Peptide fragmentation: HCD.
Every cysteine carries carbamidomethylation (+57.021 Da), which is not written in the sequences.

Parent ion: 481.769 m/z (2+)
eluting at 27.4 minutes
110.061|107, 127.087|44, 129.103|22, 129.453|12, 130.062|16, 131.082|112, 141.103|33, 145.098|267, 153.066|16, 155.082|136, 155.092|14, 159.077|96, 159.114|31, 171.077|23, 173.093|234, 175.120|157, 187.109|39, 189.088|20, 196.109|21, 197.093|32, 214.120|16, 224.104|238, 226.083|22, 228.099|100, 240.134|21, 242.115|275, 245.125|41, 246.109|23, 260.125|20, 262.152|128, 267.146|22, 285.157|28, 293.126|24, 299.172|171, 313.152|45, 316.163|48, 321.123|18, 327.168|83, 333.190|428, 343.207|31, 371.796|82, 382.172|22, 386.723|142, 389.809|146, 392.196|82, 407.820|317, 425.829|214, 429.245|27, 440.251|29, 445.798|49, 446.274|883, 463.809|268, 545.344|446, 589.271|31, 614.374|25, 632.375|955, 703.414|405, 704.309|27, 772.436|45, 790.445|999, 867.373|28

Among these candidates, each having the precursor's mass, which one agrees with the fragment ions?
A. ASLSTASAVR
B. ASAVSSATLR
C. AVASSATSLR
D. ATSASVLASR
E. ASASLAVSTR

Answer: D

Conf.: 99%
Explained peaks:
SA-CO internal: 131.082
a2: 145.098
b2-H2O: 155.082
SA internal: 159.077
SV-CO internal: 159.114
TS-H2O internal: 171.077
b2: 173.093
y1: 175.120
SV internal: 187.109
TS internal: 189.088
SAS-H2O internal: 228.099
b3-H2O: 242.115
y2-NH3: 245.125
SAS internal: 246.109
b3: 260.125
y2: 262.152
b4-H2O: 313.152
y3-NH3: 316.163
y3: 333.190
y7-H2O(2+): 343.207
y8-H2O(2+): 386.723
y4-NH3: 429.245
y4: 446.274
y5: 545.344
y6: 632.375
y7: 703.414
y8-H2O: 772.436
y8: 790.445